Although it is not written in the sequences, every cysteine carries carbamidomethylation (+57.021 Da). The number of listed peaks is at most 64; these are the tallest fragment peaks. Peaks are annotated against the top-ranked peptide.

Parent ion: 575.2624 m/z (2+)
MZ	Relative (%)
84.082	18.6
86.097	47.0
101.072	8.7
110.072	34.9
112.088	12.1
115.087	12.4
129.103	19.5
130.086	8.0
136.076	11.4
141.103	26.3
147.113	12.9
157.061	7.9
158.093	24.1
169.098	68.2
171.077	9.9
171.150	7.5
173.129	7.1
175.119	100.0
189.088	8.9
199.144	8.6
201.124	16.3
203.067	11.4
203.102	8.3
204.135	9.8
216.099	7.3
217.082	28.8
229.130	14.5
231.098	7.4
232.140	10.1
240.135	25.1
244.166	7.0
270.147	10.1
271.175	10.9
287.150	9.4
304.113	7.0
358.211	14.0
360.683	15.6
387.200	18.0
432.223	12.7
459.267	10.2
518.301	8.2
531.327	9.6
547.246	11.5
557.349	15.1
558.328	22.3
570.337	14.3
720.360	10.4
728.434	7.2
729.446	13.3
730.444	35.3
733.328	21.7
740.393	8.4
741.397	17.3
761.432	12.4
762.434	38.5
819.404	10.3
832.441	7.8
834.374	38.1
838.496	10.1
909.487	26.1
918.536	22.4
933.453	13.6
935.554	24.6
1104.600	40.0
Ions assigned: {"y(1)": 175.119, "y(3)": 432.223, "y(4)": 547.246, "y(5)": 733.328, "y(6)": 834.374, "y(7)": 933.453, "b(2)": 217.082, "y(1)-NH3": 158.093, "a(2)": 189.088, "Q immonium": 101.072, "R-NH3 immonium": 112.088}
Match: TDVTWDQER
Match confidence: 0.99
Chemical formula: C48H72N14O19; Calculated monoisotopic mass: 1148.5098 Da; Intensity explained: 24%; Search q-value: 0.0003; From protein: Prolyl tripeptidyl peptidase (ptpA1, A0ABY3Z0H3); Precursor neutral mass: 1148.510 Da; Order not fixed by the main ion series: T1-D2, Q7-E8

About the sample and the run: The sample originates from Streptomyces rimosus subsp. rimosus. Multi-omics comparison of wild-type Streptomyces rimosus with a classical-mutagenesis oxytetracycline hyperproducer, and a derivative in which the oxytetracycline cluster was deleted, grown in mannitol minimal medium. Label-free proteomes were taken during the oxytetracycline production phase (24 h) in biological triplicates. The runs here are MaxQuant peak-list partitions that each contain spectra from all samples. The sample: material: cells. Digestion protease: trypsin. Instrument of acquisition: Q Exactive HF. Note that fragments of known charge are reported as if singly charged.